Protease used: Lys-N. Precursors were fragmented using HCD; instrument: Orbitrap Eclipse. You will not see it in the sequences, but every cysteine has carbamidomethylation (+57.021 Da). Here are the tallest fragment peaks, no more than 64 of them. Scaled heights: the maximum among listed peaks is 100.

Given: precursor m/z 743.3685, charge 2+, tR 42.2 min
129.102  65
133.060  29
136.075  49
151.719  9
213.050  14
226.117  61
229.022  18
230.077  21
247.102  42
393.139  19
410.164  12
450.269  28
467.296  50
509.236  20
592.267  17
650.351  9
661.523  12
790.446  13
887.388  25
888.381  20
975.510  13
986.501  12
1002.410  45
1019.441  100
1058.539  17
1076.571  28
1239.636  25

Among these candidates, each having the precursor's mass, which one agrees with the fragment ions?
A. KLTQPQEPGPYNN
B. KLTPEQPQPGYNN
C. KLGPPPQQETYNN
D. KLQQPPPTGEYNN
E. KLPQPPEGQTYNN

KLPQPPEGQTYNN, listed as E.

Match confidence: high, 99%
Identified fragments: 133.060 y1, 247.102 y2, 410.164 y3, 1019.441 y9, 467.296 b4, 790.446 b7, 975.510 b9, 1076.571 b10, 1239.636 b11, 230.077 y2-NH3, 393.139 y3-NH3, 1002.410 y9-NH3, 450.269 b4-NH3, 226.117 int PQ, 509.236 int PPEGQ, 136.075 Y immonium